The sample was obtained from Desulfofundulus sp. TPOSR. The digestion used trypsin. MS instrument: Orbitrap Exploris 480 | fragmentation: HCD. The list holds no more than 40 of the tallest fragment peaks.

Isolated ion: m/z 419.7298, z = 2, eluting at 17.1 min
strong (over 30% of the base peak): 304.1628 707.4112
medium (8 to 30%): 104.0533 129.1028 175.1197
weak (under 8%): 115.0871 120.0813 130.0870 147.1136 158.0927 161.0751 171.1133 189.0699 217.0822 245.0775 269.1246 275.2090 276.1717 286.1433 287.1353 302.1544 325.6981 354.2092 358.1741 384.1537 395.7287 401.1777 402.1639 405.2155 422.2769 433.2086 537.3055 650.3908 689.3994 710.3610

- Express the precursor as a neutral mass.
  837.445 Da [(m/z − 1.00728) × 2].

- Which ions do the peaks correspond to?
  104.0533 (imm(M)) | 120.0813 (imm(F)) | 129.1028 (y1-H2O) | 130.0870 (y1-NH3) | 147.1136 (y1) | 161.0751 (a2) | 189.0699 (b2) | 275.2090 (y2) | 286.1433 (internal-GLD) | 302.1544 (b3) | 325.6981 (y5^2+) | 354.2092 (y6^2+) | 422.2769 (y3) | 433.2086 (internal-GLDF) | 537.3055 (y4) | 650.3908 (y5) | 689.3994 (y6-H2O) | 707.4112 (y6)

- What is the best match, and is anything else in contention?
  MGLDFKK, secure

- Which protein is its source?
  Phenylacetate-coenzyme A ligase (GFC01_01505, A0A6N7IMY1, Desulfofundulus thermobenzoicus), residues 195 to 201; it is shared, with other genes numbering 1.

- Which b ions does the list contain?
  b2 and b3.